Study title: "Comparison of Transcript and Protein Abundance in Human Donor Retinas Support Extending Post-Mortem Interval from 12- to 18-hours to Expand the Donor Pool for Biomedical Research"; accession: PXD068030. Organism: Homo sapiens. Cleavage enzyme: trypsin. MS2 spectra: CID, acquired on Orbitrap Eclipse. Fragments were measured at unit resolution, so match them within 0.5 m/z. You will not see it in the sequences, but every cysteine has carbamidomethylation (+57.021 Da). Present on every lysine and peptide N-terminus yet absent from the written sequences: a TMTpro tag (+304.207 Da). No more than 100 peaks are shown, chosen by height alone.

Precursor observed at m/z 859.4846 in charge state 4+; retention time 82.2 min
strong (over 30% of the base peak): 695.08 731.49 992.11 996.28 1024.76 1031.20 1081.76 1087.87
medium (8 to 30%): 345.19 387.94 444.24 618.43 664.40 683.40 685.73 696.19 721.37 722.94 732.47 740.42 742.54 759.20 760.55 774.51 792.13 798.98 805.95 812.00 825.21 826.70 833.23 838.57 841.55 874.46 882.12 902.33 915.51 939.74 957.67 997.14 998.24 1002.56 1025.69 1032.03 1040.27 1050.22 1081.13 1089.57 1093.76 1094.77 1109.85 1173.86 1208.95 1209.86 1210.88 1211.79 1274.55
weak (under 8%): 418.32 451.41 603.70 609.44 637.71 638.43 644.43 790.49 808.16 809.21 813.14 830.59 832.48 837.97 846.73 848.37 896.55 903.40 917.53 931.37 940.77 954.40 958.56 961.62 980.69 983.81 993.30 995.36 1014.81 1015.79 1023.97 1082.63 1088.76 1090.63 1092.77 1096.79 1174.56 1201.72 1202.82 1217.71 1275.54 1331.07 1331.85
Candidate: ISILPQKPYNDIGIGQSQDDSIVGLR
Certainty: confident
Modified residues: only the fixed ones
Calculated monoisotopic mass: 3433.9066 Da
Mass error: +0.8 ppm
Intensity explained: 30%
Bonds covered: 16 of 25
Protein: Rap guanine nucleotide exchange factor 2 (RAPGEF2, Q9Y4G8)
Position in protein: 542-567
Peak labels: y3 at 345.19, y4 at 444.24, y6 at 644.43, y8 at 874.46, y9 at 1002.56, y10 at 1089.57, y11 at 1217.71, y12 at 1274.55, y14^2 at 722.94, y19^2 at 1023.97, y22^3 at 902.33, b1 at 418.32, b3 at 618.43, b4 at 731.49, b9^2 at 825.21, b10^2 at 882.12, b12^2 at 996.28, b13^2 at 1024.76, b14^2 at 1081.13, b15^2 at 1109.85, b16^2 at 1173.86, b11^2 or b6-NH3 at 939.74, b4 M+1 at 732.47, y10 M+1 at 1090.63, y12 M+1 at 1275.54